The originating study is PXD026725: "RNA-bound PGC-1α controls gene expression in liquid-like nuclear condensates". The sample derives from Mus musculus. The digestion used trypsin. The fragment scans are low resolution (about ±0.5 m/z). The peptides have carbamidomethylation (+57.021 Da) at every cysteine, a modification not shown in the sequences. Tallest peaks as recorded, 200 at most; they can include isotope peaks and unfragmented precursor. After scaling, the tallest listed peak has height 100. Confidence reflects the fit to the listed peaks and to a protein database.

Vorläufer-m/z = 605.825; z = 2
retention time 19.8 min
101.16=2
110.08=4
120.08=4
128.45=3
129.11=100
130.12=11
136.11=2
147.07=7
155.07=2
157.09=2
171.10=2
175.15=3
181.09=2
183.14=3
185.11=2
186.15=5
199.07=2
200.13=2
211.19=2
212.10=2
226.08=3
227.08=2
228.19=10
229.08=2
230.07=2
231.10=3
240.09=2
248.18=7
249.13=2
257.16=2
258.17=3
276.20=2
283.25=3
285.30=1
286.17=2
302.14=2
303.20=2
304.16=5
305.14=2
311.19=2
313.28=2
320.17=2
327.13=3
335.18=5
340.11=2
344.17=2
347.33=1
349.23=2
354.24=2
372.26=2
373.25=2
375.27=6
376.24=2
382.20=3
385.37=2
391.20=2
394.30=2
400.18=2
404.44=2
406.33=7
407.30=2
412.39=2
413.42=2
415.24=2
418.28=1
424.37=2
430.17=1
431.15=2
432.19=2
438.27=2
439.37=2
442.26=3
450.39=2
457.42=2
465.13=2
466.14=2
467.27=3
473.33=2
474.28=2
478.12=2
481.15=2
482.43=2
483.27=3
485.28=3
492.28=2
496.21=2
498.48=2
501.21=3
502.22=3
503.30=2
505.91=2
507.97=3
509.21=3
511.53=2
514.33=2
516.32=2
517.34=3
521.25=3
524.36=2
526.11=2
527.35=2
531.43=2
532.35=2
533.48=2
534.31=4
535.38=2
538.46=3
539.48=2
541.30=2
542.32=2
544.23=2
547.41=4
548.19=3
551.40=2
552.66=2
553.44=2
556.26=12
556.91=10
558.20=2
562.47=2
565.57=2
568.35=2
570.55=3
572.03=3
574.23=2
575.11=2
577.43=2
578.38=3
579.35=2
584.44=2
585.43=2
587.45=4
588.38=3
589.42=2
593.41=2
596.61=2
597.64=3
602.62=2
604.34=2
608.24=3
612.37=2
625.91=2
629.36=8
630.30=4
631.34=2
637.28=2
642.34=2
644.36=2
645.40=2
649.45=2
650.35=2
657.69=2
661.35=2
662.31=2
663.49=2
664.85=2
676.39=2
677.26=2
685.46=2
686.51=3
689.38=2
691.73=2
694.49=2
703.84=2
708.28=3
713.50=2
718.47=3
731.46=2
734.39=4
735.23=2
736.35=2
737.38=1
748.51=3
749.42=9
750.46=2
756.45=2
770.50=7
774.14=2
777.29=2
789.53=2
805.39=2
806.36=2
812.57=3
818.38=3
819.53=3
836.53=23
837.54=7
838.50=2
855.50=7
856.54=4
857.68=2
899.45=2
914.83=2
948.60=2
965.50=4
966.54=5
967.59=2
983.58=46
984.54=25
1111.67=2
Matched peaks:
y1 +K: 147.07
y2 +T: 248.18
y3 +S: 335.18
y4 +A: 406.33
y5 +Q: 534.31
y6 +Q: 662.31
y7 +S: 749.42
y8 +S: 836.53
y9 +F: 983.58
y10 +K: 1111.67
y10²⁺: 556.26
b2 +VK: 228.19
b3 +F: 375.27
y1-H2O: 129.11
y5-H2O: 516.32
y8-H2O: 818.38
y9-H2O: 965.50
imm(F): 120.08
b3+i: 376.24
y4+i: 407.30
y7+i: 750.46
y8+i: 837.54
y9+i: 984.54
What it could be:
1. VKFSSQQASTK - 0.99
Modified residues: none
Calculated monoisotopic mass: 1209.6354 Da